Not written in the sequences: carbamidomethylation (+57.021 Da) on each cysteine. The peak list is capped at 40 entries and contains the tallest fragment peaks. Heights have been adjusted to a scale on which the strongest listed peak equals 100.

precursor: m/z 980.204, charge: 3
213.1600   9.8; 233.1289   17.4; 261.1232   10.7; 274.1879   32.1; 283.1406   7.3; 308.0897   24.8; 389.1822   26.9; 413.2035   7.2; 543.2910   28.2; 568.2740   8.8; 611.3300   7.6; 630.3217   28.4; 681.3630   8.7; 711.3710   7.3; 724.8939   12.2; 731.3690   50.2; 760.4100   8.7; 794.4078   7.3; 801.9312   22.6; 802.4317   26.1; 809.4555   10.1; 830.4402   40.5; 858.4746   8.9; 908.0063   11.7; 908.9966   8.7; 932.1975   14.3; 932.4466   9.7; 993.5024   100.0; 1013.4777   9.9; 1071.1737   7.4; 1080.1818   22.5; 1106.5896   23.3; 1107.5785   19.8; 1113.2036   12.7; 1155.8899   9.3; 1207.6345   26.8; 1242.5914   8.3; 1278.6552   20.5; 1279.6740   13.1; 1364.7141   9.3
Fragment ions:
213.16	b2
274.19	y2
413.20	PVTD internal
543.29	y5
568.27	PINNE internal
630.32	y6
681.36	PINNEL internal
731.37	y7
830.44	y8
908.01	b17-H2O 2+
993.50	y9
1106.59	y10
1207.63	y11
Assignment: VLPINNELKPVTDVQATIYVTSPGDVR
Reliability: 0.90
Bonds covered: 9 of 26 | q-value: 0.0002 | Observed mass: 2937.590 Da | Order not fixed by the main ion series: V1-L2, P3-A16, P23-D25, V26-R27

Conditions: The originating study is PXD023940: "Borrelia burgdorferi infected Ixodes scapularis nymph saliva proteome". Conditions of this sample: organism: Ixodes scapularis; material: saliva. Cleavage enzyme: trypsin. The instrument was Q Exactive.